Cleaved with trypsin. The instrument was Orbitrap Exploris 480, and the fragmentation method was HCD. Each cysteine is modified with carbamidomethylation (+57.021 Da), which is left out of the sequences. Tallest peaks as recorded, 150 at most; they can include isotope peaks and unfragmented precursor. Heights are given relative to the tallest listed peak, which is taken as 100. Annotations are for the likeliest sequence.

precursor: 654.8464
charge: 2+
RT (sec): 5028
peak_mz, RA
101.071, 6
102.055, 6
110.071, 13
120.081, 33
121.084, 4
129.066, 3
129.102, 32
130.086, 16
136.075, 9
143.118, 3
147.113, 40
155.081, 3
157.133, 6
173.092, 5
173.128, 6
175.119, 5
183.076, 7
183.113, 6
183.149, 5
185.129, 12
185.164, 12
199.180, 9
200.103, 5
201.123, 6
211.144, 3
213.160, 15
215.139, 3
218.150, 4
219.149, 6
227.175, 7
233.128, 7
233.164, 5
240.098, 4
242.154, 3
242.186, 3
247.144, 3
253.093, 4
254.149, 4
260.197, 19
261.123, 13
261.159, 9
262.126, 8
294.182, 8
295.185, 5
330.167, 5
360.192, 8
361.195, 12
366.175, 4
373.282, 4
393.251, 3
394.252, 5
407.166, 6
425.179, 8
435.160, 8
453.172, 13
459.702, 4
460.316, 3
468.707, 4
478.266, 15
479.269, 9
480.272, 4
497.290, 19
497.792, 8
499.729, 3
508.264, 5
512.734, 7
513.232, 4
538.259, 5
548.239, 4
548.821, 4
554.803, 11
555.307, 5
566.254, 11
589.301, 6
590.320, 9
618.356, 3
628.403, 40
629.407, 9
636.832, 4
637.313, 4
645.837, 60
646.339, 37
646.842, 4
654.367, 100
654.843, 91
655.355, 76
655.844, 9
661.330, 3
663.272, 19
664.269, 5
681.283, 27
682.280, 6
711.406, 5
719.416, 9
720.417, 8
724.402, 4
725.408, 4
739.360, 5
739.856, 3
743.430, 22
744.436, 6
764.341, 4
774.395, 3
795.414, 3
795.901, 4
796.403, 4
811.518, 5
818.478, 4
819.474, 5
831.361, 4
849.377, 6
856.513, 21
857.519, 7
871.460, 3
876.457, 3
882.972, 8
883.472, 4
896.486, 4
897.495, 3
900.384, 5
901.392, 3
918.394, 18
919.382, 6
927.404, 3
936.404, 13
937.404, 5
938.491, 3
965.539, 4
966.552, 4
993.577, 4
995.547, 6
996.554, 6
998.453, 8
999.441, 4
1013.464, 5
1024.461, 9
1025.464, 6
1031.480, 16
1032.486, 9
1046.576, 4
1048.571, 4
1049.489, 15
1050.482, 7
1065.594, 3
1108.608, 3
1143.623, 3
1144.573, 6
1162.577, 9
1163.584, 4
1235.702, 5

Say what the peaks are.
a1	102.055
Imm-H	110.071
y1-H2O	129.102
y1-NH3	130.086
y1	147.113
a2	173.092
int(SL-CO)	173.128
b2-H2O	183.076
int(SL-H2O)	183.113
int(LL-CO)	199.180
int(SL)	201.123
int(LL)	227.175
y2-H2O	242.186
int(DH)	253.093
y2	260.197
int(DHL)	366.175
y3	373.282
a4	425.179
b4-H2O	435.160
b4	453.172
b9-H2O^2+	459.702
y4	460.316
b9^2+	468.707
y9^2+	497.290
y9^2+ isotope	497.792
a5	538.259
y10^2+	554.803
y10^2+ isotope	555.307
b5	566.254
y11^2+	590.320
y6	628.403
y6 isotope	629.407
p-H2O^2+	645.837
p-H2O^2+ isotope	646.339
p-H2O^2+ 2nd isotope	646.842
p^2+	654.843
b6-H2O	663.272
b6	681.283
b6 isotope	682.280
y7	743.430
y7 isotope	744.436
b8-H2O	831.361
b8	849.377
y8	856.513
y8 isotope	857.519
b9-H2O	918.394
b9	936.404
b9 isotope	937.404
y9	993.577
b10-H2O	1031.480
b10-H2O isotope	1032.486
b10	1049.489
y10	1108.608
b11	1162.577
b11 isotope	1163.584

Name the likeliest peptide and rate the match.
EADHLDPASLLK, almost certain

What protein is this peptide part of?
Glucosamine-6-phosphate deaminase (nagB_3, A0A6N2WFS4, Bacteroides intestinalis), residues 259 to 270 (shared; other genes: 1).

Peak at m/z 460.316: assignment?
That peak, m/z 460.316, is y4: the last 4 residues (SLLK), charge 1+.